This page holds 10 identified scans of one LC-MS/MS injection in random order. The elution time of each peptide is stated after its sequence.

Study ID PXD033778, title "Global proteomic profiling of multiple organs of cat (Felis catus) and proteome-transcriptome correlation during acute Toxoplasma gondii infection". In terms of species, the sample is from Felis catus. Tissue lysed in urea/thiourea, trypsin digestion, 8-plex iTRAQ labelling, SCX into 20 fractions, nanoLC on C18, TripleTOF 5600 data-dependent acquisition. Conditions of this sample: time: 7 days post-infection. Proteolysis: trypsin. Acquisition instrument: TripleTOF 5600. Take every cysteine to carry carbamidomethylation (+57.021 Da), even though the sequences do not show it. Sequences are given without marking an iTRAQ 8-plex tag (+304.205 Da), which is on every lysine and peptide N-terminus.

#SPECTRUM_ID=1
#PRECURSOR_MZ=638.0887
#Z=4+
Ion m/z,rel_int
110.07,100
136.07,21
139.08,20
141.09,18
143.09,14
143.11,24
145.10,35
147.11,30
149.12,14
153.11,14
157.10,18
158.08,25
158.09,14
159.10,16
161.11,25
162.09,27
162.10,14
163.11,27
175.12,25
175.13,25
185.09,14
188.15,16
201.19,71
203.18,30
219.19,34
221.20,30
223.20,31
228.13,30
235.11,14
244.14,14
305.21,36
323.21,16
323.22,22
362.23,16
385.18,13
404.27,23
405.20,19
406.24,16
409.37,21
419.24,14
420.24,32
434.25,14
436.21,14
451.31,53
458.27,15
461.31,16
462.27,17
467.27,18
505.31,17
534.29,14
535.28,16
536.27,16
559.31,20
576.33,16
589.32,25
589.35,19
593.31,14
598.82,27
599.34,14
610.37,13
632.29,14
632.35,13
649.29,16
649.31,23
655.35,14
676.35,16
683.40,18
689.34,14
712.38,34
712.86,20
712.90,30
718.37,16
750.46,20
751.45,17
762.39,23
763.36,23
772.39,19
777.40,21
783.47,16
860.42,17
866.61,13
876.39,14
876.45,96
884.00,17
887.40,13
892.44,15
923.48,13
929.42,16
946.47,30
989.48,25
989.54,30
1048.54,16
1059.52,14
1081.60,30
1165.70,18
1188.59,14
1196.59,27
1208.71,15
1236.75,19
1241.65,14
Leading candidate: DNKDDINHLNLNVCTR
Probability: 0.99
Fragment ions: y(1) at 175.12; y(5) at 649.31; y(6) at 762.39; y(7) at 876.45; b(1) at 420.24; b(2) at 534.29; b(4) at 1081.60; b(5)(2+) at 598.82; b(7)(2+) at 712.38; y(1)-NH3 at 158.09; y(5)-NH3 at 632.29; b(8)-NH3(2+) at 772.39; NKDD internal at 777.40; Imm-H at 110.07
Retention time: 27.1 min

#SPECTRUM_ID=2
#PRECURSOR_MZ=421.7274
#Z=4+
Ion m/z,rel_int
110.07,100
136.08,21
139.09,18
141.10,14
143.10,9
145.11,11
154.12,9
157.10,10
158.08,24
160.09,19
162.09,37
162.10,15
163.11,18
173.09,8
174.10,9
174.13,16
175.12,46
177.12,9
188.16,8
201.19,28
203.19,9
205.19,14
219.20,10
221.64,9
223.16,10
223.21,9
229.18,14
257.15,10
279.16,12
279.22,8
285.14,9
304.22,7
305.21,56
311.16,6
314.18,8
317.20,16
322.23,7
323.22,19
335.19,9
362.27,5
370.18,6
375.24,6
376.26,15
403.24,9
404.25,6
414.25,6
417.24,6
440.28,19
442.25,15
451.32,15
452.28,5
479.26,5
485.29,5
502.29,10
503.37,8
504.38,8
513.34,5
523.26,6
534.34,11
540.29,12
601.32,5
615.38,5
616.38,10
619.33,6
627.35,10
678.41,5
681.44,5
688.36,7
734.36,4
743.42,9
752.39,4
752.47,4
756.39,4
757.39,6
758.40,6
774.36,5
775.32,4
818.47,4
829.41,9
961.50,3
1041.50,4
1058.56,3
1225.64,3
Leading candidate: HNAEVAAFHLDR
Probability: 0.95
Fragment ions: y(1) at 175.12; y(3) at 403.24; y(4) at 540.29; y(6) at 758.40; b(1)(2+) at 221.64; b(3) at 627.35; b(3)(2+) at 314.18; b(4) at 756.39; y(4)-NH3 at 523.26; Imm-H at 110.07
Retention time: 24.9 min

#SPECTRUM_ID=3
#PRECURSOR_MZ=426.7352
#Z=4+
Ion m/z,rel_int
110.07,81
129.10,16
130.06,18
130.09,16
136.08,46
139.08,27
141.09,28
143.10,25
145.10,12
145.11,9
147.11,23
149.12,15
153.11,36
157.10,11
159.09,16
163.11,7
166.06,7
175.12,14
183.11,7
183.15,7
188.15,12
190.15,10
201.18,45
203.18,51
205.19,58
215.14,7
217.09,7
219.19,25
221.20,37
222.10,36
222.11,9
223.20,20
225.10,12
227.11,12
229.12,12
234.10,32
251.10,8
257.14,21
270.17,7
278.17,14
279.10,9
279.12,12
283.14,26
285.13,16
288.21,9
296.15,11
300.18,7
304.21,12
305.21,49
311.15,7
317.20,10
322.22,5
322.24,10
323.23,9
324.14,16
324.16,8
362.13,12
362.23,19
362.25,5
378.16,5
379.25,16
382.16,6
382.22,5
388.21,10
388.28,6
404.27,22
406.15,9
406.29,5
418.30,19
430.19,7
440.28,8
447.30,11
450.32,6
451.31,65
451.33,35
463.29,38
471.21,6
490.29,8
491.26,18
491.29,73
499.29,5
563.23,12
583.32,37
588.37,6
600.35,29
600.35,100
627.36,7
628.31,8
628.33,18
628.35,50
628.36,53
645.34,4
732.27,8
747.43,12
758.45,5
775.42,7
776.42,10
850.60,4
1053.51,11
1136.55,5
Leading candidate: WHFYDTVK
Probability: 0.95
Fragment ions: y(1) at 451.31; b(1) at 491.29; b(2) at 628.35; b(3) at 775.42; b(3)(2+) at 388.21; b(5) at 1053.51; b(6)-H2O at 1136.55; a(1) at 463.29; a(2) at 600.35; a(3) at 747.43; Imm-H at 110.07; Imm-Y at 136.08; Imm-W at 159.09
Retention time: 33.7 min

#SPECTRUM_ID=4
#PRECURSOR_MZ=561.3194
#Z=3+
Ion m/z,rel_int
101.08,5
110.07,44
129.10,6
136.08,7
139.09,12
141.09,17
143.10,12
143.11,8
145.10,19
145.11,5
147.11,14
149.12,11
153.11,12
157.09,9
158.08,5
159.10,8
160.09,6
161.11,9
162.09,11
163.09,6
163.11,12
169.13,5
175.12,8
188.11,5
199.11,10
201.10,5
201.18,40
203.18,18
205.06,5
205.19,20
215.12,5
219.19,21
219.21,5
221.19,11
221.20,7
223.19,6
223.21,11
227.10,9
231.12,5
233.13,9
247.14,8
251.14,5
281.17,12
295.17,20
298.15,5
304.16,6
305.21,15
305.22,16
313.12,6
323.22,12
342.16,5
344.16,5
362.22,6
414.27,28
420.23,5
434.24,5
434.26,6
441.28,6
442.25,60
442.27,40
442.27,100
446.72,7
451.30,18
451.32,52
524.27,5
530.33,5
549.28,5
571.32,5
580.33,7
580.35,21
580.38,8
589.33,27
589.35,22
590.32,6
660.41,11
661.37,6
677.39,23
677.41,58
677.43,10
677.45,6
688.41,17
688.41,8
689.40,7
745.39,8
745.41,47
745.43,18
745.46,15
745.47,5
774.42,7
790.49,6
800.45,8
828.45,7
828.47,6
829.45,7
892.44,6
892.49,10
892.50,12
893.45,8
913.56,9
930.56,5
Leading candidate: HFVGM[Oxidation]LPEK
Probability: 0.99
Fragment ions: y(1) at 451.32; y(2) at 580.35; y(3) at 677.41; y(4) at 790.49; b(1) at 442.27; b(2) at 589.33; b(2)(2+) at 295.17; b(3) at 688.41; b(4) at 745.43; y(6)-CH4SO at 930.56; b(2)-H2O at 571.32; b(5)-CH4SO at 828.47; a(1) at 414.27; a(3) at 660.41; Imm-H at 110.07
Retention time: 26.2 min

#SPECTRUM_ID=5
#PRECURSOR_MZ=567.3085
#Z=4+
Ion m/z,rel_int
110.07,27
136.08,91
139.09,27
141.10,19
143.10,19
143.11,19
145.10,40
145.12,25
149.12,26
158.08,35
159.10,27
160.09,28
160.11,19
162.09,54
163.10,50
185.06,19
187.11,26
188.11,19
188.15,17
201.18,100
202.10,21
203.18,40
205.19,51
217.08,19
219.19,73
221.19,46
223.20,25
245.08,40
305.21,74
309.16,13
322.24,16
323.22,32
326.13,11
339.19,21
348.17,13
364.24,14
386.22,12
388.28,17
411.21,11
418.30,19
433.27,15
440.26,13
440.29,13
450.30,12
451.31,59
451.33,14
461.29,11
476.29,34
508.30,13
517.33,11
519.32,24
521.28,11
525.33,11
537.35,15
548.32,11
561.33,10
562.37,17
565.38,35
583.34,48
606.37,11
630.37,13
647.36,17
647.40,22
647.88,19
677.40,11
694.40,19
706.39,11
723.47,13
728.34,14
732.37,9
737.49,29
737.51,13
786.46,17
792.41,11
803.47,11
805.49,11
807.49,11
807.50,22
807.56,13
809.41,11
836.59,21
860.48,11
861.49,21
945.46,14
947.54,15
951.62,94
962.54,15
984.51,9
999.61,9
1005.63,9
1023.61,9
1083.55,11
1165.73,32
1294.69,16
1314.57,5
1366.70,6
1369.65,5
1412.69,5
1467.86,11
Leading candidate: KVDVDEYDENK
Probability: 0.95
Fragment ions: y(3) at 694.40; b(1) at 737.51; b(2) at 836.59; b(3) at 951.62; b(5) at 1165.73; b(5)(2+) at 583.34; b(6)(2+) at 647.88; y(3)-NH3(2+) at 339.19; y(4)-NH3 at 792.41; y(6)-H2O at 1083.55; b(4)-NH3(2+) at 517.33; Imm-Y at 136.08
Retention time: 23.7 min

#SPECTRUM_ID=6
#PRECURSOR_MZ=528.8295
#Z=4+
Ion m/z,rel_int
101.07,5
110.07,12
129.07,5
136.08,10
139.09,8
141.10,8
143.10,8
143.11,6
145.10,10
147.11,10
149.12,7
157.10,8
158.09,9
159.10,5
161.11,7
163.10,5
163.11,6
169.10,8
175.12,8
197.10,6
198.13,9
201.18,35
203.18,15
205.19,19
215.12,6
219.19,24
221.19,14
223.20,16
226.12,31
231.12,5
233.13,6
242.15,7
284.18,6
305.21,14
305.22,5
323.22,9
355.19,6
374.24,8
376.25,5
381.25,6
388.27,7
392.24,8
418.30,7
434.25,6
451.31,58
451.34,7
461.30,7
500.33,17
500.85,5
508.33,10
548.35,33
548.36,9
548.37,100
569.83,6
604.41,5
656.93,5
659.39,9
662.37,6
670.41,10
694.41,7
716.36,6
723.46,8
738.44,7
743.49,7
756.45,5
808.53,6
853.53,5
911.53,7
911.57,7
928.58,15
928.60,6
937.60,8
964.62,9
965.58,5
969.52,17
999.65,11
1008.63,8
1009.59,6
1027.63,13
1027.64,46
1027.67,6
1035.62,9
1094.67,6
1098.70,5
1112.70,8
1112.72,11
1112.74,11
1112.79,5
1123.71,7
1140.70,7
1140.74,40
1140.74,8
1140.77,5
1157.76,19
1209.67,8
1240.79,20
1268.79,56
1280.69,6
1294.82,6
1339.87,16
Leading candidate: SVLRPAVLQAPQPK
Probability: 0.99
Fragment ions: y(1) at 451.31; y(2) at 548.37; b(1) at 392.24; b(3) at 604.41; b(6) at 928.58; b(7) at 1027.67; b(8) at 1140.74; b(9) at 1268.79; b(10)(2+) at 670.41; y(3)-NH3 at 659.39; y(4)-NH3 at 756.45; b(6)-NH3 at 911.57; b(8)-NH3 at 1123.71; a(8) at 1112.74; PAVL internal at 381.25; Imm-Q at 101.07; intact tag at 305.21
Retention time: 28.9 min

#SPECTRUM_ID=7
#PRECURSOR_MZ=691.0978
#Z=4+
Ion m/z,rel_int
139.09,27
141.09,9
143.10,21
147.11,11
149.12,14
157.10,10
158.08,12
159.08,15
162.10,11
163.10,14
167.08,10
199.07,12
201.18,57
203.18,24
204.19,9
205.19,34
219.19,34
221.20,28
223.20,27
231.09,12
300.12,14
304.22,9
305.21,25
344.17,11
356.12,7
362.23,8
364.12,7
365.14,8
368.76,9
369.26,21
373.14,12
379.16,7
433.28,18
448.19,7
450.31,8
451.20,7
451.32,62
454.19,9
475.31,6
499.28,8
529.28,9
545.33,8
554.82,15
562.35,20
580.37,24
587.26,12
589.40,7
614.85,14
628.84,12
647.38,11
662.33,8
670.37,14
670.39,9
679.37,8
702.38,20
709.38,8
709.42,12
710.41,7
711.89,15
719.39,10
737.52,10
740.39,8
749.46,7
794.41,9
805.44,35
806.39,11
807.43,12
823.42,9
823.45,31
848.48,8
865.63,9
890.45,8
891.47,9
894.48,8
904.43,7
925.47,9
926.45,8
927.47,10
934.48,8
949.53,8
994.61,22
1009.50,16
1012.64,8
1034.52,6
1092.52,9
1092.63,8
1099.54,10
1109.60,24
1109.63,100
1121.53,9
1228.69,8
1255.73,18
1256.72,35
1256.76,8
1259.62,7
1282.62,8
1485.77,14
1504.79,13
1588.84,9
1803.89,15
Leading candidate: KQEDFM[Oxidation]TTM[Oxidation]DANEEK
Probability: 0.99
Fragment ions: y(1) at 451.32; y(2) at 580.37; y(4) at 823.45; y(5) at 894.48; y(6) at 1009.50; b(1) at 737.52; b(1)(2+) at 369.26; b(2)(2+) at 433.28; b(3) at 994.61; b(4) at 1109.63; b(5) at 1256.72; b(6)(2+) at 702.38; b(7) at 1504.79; y(2)-H2O at 562.35; y(4)-H2O at 805.44; b(4)-NH3 at 1092.63; b(8)-NH3 at 1588.84; b(8)-H2O(2+) at 794.41; b(10)-H2O(2+) at 925.47; TM[Oxidation]D internal at 364.12; intact tag at 305.21
Retention time: 18.8 min

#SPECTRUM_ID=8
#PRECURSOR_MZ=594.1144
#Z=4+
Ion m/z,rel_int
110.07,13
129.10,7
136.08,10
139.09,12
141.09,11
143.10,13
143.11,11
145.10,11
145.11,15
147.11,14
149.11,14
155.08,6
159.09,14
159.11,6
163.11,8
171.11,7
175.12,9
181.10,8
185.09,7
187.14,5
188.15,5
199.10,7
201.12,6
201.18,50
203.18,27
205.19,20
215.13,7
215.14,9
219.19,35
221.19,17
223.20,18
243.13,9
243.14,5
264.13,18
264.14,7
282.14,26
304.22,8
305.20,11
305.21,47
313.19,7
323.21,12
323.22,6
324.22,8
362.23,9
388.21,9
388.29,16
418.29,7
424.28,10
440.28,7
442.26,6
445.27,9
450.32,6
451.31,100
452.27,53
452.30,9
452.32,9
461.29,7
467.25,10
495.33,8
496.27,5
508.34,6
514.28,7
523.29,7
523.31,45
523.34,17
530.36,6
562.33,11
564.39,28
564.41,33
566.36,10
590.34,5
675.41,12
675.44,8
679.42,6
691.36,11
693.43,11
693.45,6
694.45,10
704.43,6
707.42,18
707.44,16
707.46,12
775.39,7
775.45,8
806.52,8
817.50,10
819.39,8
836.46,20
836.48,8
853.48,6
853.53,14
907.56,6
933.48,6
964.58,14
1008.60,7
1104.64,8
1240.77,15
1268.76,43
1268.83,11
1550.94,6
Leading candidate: FAALEKPTTLELK
Probability: 0.99
Fragment ions: y(1) at 451.31; y(2) at 564.41; y(3) at 693.45; y(4) at 806.52; y(5) at 907.56; y(6) at 1008.60; b(1) at 452.27; b(2) at 523.31; b(4) at 707.44; b(5) at 836.48; b(6) at 1268.76; y(3)-H2O at 675.44; b(9)-H2O(2+) at 775.45; a(1) at 424.28; a(2) at 495.33; a(3) at 566.36; a(6) at 1240.77; intact tag at 305.21
Retention time: 39.2 min

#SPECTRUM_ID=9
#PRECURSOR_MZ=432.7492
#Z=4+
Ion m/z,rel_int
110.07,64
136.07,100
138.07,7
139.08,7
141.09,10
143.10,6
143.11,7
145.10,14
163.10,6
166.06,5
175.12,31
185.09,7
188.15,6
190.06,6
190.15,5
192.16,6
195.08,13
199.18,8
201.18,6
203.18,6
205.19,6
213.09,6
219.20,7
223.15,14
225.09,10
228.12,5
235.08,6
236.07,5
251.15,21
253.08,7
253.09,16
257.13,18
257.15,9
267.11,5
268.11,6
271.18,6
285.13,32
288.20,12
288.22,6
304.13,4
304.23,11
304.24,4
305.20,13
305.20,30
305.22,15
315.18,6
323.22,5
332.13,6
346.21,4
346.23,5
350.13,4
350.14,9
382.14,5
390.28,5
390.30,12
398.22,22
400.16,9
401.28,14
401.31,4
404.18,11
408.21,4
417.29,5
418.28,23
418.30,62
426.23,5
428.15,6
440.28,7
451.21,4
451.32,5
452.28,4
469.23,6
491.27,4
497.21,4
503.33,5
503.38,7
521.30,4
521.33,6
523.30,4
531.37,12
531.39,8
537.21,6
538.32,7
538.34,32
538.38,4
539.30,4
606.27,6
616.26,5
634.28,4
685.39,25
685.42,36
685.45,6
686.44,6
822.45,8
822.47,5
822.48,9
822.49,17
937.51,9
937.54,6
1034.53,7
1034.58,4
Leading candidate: LLYPDHFHLLR
Probability: 0.99
Fragment ions: y(1) at 175.12; y(2) at 288.20; y(3) at 401.28; y(4) at 538.34; y(5) at 685.42; y(6) at 822.48; y(7) at 937.51; b(1) at 418.30; y(2)-NH3 at 271.18; a(1) at 390.30; a(2) at 503.38; PDH internal at 350.14; FHL internal at 398.22; DHF internal at 400.16; PDHF internal at 497.21; Imm-H at 110.07; Imm-Y at 136.07
Retention time: 38.2 min

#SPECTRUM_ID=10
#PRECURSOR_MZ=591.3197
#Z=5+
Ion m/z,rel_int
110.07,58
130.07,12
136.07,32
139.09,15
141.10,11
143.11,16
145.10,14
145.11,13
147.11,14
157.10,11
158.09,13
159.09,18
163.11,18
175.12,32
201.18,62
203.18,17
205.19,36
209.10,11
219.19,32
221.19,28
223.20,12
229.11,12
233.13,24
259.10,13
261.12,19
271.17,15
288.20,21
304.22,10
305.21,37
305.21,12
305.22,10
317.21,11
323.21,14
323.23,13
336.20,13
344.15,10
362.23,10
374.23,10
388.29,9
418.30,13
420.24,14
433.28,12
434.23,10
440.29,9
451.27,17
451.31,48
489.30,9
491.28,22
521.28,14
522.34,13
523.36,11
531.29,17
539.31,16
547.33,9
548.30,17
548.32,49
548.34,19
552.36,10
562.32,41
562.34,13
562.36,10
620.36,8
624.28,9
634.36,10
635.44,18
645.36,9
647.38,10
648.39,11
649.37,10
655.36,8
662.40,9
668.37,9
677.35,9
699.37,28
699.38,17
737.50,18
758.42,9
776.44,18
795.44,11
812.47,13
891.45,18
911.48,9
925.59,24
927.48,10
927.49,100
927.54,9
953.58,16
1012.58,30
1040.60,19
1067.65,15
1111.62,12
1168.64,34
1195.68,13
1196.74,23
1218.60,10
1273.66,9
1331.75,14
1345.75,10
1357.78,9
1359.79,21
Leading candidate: WAHLDIAGVM[Oxidation]TNKDEVPYLR
Probability: 0.99
Fragment ions: y(1) at 175.12; y(2) at 288.20; y(3) at 451.27; y(4) at 548.32; y(5) at 647.38; y(6) at 776.44; y(7) at 891.45; y(8)(2+) at 662.40; b(1) at 491.28; b(2) at 562.34; b(3) at 699.38; b(4) at 812.47; b(5) at 927.49; b(6) at 1040.60; b(7) at 1111.62; b(8) at 1168.64; b(9)(2+) at 634.36; y(1)-NH3 at 158.09; y(2)-NH3 at 271.17; y(4)-NH3 at 531.29; y(6)-H2O at 758.42; DEV internal at 344.15; M[Oxidation]TNK internal at 795.44; Imm-H at 110.07; Imm-Y at 136.07; Imm-W at 159.09
Retention time: 39.9 min